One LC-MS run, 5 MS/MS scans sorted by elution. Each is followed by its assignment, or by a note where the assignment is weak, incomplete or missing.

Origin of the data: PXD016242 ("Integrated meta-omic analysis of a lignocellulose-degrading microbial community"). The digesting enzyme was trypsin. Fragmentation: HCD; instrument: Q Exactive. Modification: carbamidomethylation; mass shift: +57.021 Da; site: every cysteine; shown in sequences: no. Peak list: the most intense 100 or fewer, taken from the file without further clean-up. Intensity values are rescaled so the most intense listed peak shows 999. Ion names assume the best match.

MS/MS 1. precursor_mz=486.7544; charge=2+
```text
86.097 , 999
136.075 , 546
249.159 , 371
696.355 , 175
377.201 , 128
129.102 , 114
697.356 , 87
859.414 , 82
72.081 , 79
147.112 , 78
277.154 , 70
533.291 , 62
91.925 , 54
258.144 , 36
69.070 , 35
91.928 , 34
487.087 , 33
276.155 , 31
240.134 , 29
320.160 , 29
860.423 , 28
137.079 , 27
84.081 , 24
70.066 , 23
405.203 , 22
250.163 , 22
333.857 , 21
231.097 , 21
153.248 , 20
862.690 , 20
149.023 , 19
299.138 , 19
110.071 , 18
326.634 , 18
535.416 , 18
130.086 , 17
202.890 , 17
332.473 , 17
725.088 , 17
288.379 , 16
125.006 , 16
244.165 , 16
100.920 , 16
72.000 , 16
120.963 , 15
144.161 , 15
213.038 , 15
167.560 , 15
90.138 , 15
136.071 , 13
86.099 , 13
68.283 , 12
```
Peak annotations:
147.112,y1 +K
276.155,y2 +E
377.201,y3 +T
533.291,y5 +GV
696.355,y6 +Y
859.414,y7 +Y
277.154,b2 +IY
129.102,y1-H2O
130.086,y1-NH3
258.144,y2-H2O
249.159,a2
231.097,internal TE
320.160,internal YGV
72.081,immonium V
84.081,immonium K-NH3
86.097,immonium L/I
136.075,immonium Y
137.079,immonium Y iso1
250.163,a2 iso1
697.356,y6 iso1
860.423,y7 iso1
Top candidate: IYYGVTEK
Estimated confidence: 95%
Bond coverage: 6 of 7
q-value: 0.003
Species: Acetivibrio thermocellus
Observed mass: 971.494 Da

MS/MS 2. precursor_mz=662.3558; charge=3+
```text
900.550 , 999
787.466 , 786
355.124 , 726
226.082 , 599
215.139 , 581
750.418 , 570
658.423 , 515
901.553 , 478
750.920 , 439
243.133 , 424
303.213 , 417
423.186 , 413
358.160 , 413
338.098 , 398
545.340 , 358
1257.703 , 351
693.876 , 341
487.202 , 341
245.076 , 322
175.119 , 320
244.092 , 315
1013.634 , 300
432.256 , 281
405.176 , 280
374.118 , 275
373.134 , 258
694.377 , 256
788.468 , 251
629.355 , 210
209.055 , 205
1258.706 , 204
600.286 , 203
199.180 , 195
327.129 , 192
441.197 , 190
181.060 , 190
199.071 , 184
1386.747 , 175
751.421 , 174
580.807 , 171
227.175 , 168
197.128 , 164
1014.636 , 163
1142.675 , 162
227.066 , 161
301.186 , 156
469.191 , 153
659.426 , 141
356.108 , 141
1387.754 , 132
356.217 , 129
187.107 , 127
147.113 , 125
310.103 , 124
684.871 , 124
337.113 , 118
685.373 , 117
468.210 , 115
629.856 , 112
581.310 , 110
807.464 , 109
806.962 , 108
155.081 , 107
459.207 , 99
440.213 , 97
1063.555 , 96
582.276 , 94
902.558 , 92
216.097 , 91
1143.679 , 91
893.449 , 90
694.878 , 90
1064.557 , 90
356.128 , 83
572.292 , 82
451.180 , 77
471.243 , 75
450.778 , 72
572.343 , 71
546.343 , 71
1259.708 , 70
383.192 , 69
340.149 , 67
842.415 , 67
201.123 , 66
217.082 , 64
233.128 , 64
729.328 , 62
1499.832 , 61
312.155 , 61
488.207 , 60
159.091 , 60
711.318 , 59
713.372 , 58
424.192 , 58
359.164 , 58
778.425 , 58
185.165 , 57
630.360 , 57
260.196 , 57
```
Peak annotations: nothing assigned
Top candidate: none found
Observed mass: 1984.046 Da

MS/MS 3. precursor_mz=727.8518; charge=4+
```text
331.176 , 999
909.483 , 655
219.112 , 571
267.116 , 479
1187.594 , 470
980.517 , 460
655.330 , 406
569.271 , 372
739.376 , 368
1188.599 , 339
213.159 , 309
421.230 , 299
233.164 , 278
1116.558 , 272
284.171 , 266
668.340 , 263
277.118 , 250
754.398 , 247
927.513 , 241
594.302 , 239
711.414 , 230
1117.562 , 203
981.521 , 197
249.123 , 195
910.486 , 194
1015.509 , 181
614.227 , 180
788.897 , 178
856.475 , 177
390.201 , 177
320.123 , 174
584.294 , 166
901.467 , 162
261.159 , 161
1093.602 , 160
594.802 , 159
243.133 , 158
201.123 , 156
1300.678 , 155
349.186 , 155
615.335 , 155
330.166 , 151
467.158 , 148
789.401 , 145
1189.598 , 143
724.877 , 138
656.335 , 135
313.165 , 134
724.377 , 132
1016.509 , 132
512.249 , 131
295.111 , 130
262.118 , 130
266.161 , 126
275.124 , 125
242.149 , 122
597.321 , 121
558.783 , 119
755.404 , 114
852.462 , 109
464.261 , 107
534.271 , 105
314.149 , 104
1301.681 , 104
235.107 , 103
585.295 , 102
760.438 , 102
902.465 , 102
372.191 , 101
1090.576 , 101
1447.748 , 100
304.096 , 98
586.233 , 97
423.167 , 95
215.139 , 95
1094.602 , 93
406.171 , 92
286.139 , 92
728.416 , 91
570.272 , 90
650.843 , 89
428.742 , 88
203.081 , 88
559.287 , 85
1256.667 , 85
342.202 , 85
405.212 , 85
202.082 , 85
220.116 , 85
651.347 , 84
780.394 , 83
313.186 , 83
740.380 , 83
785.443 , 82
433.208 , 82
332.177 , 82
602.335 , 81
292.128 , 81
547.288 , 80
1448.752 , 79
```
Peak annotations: nothing assigned
Top candidate: none found
Observed mass: 2907.378 Da

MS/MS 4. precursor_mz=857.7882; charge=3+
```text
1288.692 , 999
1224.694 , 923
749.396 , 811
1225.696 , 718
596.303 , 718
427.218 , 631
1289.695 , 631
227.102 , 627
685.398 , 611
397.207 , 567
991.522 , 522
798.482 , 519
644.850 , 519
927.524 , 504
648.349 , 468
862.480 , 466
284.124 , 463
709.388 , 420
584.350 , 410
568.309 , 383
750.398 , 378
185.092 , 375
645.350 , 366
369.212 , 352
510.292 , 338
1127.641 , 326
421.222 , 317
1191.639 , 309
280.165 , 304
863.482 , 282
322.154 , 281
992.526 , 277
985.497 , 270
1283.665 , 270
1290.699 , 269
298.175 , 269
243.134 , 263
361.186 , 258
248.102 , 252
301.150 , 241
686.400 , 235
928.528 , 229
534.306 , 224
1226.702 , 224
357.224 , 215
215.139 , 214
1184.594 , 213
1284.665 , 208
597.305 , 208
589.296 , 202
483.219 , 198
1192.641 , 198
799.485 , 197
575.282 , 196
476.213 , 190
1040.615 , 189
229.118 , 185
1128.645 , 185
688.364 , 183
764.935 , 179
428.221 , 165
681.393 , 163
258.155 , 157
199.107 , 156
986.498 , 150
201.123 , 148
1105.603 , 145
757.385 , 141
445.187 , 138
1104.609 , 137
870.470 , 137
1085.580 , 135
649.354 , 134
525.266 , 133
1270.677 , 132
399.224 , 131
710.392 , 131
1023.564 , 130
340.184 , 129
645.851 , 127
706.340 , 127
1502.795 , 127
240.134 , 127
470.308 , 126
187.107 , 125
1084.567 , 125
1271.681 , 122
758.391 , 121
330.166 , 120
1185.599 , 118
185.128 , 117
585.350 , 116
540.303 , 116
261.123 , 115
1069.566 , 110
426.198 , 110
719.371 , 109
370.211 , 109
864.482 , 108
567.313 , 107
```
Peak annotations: nothing assigned
Top candidate: no confident match
Observed mass: 2570.343 Da

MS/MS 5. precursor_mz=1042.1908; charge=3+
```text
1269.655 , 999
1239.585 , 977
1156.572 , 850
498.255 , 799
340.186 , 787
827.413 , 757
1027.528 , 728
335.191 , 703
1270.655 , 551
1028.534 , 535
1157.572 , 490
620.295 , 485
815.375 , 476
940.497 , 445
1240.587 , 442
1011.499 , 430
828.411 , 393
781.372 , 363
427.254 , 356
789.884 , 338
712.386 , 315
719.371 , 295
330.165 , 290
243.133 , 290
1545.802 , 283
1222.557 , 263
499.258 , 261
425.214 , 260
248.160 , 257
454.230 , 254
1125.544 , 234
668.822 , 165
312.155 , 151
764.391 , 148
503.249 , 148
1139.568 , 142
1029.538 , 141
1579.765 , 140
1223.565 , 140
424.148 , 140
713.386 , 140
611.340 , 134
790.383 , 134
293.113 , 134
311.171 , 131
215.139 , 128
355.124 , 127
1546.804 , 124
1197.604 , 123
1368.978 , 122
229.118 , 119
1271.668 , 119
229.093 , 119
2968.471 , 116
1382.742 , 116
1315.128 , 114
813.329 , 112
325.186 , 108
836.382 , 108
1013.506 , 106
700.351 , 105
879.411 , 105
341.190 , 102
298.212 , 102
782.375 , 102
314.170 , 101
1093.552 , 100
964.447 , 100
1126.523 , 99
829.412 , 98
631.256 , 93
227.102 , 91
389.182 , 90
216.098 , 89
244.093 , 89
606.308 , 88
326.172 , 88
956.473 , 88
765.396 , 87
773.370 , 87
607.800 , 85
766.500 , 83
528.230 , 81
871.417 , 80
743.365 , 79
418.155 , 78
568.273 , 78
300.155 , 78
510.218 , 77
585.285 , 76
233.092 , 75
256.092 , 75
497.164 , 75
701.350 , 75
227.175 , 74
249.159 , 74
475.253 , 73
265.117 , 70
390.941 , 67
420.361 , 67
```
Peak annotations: nothing assigned
Top candidate: no confident match
Observed mass: 3123.551 Da